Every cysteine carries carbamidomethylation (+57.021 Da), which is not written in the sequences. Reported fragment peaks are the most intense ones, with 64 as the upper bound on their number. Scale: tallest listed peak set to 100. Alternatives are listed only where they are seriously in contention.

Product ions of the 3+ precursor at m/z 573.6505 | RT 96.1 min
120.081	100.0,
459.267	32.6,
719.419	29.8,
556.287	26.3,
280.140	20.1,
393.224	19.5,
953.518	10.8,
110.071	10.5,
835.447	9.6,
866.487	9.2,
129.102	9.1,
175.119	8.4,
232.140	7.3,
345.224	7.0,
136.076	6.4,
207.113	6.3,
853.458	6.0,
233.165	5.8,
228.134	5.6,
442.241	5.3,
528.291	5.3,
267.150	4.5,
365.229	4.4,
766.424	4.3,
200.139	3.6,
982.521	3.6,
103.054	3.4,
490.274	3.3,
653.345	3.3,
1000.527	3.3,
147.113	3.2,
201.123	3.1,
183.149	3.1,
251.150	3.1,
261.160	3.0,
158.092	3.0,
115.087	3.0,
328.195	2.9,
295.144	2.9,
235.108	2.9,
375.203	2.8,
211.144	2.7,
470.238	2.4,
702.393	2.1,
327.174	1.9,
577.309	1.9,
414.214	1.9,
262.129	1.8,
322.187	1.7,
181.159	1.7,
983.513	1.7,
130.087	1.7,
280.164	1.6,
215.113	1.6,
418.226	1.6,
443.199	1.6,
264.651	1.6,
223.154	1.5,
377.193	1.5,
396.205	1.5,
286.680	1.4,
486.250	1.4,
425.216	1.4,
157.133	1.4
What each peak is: {"175.119": "y_1", "232.140": "y_2", "345.224": "y_3", "459.267": "y_4", "286.680": "y_5++", "719.419": "y_6", "866.487": "y_7", "953.518": "y_8", "280.140": "b_3", "393.224": "b_4", "556.287": "b_5", "653.345": "b_6", "327.174": "b_6++", "766.424": "b_7", "853.458": "b_8", "1000.527": "b_9", "158.092": "y_1-NH3", "215.113": "y_2-NH3", "328.195": "y_3-NH3", "442.241": "y_4-NH3", "702.393": "y_6-NH3", "262.129": "b_3-H2O", "835.447": "b_8-H2O", "418.226": "b_8-H2O++", "982.521": "b_9-H2O", "115.087": "a_2", "365.229": "a_4", "528.291": "a_5", "183.149": "internal PL-CO", "200.139": "internal LN-CO", "201.123": "internal LS", "207.113": "internal SF-CO", "211.144": "internal PL", "223.154": "internal HI-CO", "228.134": "internal LN", "233.165": "internal FL-CO", "235.108": "internal SF", "251.150": "internal HI", "261.160": "internal FL", "267.150": "internal FF-CO", "295.144": "internal FF", "322.187": "internal AHI", "375.203": "internal FLN", "414.214": "internal HIY", "110.071": "immonium H", "120.081": "immonium F", "136.076": "immonium Y"}
Candidate: AAHIYPLSFFLNLGR
Probability correct: 0.99
Mass error: -0.4 ppm
Cleavages seen: 12 of 14
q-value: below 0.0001
Source protein: Sodium/hydrogen exchanger 7 (SLC9A7, Q96T83)
Protein positions: 457-471
Taxon: Homo sapiens
Neutral mass: 1717.930 Da
Order not fixed by the main ion series: A1-H3

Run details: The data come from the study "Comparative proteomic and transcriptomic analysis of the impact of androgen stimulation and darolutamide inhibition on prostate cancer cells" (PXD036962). In terms of species, the sample is from Homo sapiens. Recorded for this sample: strain: VCaP; material: prostate cancer cell line. Peptides were produced with trypsin as the protease. Acquisition: HCD on Q Exactive Plus.